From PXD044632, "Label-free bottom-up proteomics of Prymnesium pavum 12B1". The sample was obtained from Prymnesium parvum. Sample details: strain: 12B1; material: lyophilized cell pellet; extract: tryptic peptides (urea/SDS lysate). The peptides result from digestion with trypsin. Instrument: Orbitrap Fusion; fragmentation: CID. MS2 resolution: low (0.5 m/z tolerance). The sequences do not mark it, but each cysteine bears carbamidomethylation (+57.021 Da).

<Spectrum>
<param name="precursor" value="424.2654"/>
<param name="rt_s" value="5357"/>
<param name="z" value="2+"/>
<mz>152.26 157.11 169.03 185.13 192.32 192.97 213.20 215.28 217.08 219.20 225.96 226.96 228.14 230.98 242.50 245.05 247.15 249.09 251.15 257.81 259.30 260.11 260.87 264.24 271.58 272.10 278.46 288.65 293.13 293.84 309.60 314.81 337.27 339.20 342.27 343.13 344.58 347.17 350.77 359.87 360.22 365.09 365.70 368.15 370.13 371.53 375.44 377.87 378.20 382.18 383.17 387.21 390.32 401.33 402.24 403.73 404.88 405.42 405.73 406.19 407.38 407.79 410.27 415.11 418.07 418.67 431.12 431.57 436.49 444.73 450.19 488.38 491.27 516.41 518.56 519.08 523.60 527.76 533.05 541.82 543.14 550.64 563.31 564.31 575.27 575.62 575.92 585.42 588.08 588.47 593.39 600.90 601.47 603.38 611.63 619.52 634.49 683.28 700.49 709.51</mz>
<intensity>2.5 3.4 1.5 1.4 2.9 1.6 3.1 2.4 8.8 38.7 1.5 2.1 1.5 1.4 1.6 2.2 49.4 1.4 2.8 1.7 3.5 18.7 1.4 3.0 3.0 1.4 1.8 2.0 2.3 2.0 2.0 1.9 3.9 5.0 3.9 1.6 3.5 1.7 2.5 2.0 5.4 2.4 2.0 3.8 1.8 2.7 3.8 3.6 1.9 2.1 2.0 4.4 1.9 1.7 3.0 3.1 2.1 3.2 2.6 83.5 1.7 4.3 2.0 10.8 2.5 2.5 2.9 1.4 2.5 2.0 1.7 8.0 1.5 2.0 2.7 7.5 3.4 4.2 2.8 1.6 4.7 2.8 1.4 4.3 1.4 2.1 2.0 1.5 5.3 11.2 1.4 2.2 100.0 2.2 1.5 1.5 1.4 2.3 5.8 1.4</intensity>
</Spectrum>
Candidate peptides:
1. FVILDLK - 0.98
Mods: none; Chemical formula: C42H70N8O10; Precursor mass error: -6.2 ppm; Matched intensity: 45%; Backbone bonds with an ion: 4 of 6; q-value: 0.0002; Observed mass: 846.516 Da; Residues whose order the peaks leave open: L4-D5, L6-K7
Fragment annotation:
y2+: 260.11
y4+: 488.38
y5+: 601.47
y6+: 700.49
b2+: 247.15
b3+: 360.22
b5+: 588.47
b3-H2O+: 342.27
a2+: 219.20
p-H2O++: 415.11